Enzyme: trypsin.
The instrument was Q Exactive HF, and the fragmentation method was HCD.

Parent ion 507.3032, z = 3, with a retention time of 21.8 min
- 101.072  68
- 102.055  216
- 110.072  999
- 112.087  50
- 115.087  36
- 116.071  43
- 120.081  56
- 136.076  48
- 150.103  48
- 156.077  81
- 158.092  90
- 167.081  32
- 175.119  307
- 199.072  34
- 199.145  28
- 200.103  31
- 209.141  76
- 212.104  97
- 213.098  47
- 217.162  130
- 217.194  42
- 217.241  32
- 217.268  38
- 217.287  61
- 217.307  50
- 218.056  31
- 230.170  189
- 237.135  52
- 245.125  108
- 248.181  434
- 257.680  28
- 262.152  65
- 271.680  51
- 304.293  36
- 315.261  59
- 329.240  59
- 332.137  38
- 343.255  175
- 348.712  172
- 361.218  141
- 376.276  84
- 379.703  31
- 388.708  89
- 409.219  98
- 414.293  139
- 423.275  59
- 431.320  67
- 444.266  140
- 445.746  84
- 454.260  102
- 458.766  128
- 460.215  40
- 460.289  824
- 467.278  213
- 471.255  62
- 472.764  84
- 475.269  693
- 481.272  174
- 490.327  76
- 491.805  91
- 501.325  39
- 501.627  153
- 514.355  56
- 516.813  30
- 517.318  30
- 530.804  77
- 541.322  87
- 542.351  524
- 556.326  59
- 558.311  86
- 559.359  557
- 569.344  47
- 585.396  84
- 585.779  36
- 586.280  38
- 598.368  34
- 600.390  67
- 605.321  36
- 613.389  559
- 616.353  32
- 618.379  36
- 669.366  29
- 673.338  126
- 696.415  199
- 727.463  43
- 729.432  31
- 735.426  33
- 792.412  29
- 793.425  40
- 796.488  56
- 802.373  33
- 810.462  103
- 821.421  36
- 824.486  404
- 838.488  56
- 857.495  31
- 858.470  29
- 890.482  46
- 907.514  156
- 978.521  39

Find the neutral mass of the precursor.
1518.888 Da, i.e. (m/z − 1.00728) × 3.

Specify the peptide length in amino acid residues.
The peptide has 12 residues.

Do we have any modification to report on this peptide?
Yes, report a TMT 6/10/11-plex tag on the N-terminus.

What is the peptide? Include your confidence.
[+229.1629]-LAQAPNHVVVSR
Match probability: 99%
Next best: nothing close

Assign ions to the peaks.
110.072 (immonium H), 460.289 (y(4)), 613.389 (b(4)), 559.359 (y(5)), 542.351 (b(3)), 824.486 (b(6)), 175.119 (y(1)), 696.415 (y(6)), 230.170 (intact tag), 343.255 (b(1)), 481.272 (b(7)^2), 348.712 (y(6)^2), 907.514 (y(8)), 501.627 (precursor-NH3^3), 361.218 (y(3)), 414.293 (b(2)), 245.125 (y(2)-NH3), 810.462 (y(7)), 454.260 (y(8)^2), 212.104 (internal PN), 158.092 (y(1)-NH3), 585.396 (a(4)), 445.746 (y(8)-NH3^2), 472.764 (b(7)-NH3^2), 530.804 (b(8)^2), 209.141 (internal HV-CO), 101.072 (immonium Q), 262.152 (y(2)), 315.261 (a(1)), 796.488 (a(6)), 514.355 (a(3)), 237.135 (internal HV), 112.087 (immonium R-NH3), 890.482 (y(8)-NH3), 200.103 (internal AQ), 199.145 (internal VV)

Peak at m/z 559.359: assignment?
m/z 559.359: y(5), the last 5 residues (VVVSR), charge 1+.

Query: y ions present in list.
y1, y2, y3, y4, y5, y6, y7 and y8.

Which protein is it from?
Serotransferrin (Tf, P12346), residues 598 to 609; number of other genes with the same peptide: 1.